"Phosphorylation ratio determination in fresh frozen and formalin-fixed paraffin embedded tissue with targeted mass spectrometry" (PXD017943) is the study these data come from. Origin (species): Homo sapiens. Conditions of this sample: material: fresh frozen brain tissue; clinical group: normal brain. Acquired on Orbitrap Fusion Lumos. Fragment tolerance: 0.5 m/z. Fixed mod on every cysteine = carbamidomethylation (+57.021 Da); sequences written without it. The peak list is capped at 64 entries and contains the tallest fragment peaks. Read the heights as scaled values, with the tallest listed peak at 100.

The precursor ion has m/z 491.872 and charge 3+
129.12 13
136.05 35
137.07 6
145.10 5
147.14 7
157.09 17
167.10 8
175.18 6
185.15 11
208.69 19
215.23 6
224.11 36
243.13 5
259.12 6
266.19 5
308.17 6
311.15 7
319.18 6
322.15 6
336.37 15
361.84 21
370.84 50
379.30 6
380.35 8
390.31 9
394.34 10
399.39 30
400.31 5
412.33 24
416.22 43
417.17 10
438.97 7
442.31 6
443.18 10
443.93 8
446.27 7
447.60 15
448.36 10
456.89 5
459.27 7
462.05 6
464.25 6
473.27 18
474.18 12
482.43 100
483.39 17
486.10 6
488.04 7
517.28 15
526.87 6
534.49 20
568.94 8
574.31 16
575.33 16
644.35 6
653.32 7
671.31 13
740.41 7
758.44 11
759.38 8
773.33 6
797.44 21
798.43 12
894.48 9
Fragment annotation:
175.18,y1
319.18,y3
416.22,y4
208.69,y4^2
517.28,y5
259.12,y5^2
574.31,y6
671.31,y7
336.37,y7^2
145.10,b2
308.17,b3
157.09,y1-18
653.32,y7-18
740.41,y8-98
370.84,y8-98^2
797.44,y9-98
399.39,y9-98^2
894.48,y10-98
464.25,b5-18
136.05,immonium Y
417.17,y4 13C
798.43,y9-98 13C
Plausible peptides:
1. SGYSSPGS[+79.9663]PGTPGSR: 0.65
2. SGYSS[+79.9663]PGSPGTPGSR: 0.25
3. SGYS[+79.9663]SPGSPGTPGSR: 0.05
The site of the modification is ambiguous.
Source protein: Microtubule-associated protein tau (MAPT, P10636); Protein positions: 512-526; Observed mass: 1472.594 Da